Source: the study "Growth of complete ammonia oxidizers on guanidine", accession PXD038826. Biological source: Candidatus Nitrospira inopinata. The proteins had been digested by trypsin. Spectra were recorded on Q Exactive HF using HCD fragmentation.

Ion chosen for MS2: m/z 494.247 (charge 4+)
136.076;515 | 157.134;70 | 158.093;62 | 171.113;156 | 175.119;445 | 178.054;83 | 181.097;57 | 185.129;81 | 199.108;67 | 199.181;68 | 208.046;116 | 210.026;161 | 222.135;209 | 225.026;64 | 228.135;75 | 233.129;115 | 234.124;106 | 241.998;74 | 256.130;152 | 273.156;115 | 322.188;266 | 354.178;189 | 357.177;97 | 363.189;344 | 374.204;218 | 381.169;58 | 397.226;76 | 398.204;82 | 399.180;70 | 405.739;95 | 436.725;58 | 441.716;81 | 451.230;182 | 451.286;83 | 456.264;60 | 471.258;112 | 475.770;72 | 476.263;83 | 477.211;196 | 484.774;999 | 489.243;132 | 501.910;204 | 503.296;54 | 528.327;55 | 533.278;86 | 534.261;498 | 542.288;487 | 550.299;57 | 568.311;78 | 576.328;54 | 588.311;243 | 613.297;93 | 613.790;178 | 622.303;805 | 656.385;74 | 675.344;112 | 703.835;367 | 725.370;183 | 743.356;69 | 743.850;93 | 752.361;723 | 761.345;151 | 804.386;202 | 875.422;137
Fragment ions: 175.12 y1, 405.74 y6++, 456.26 y7++, 484.77 y8++, 542.29 y9++, 622.30 y10++, 703.84 y11++, 752.36 y12++, 501.91 y12+++, 534.26 y13+++, 273.16 b2, 374.20 b3, 471.26 b4, 568.31 b5, 477.21 b12+++, 158.09 y1-NH3, 528.33 y4-NH3, 656.39 y5-NH3, 397.23 y6-NH3++, 475.77 y8-H2O++, 476.26 y8-NH3++, 533.28 y9-H2O++, 613.30 y10-H2O++, 613.79 y10-NH3++, 743.36 y12-H2O++, 743.85 y12-NH3++, 256.13 b2-NH3, 357.18 b3-NH3, 550.30 b5-H2O, 171.11 internal TP-CO, 181.10 internal TP-H2O, 199.11 internal TP, 136.08 immonium Y
First choice: [Carbamyl]-TKTPPYC[Carbamidomethyl]DGTHQTLRR, 75%; or TK[Carbamyl]TPPYC[Carbamidomethyl]DGTHQTLRR, 10%
From protein: Iron-binding zinc finger CDGSH type domain-containing protein (NITINOP_0170, A0A0S4KPR7) | Protein positions: 65-80 | Precursor neutral mass: 1972.959 Da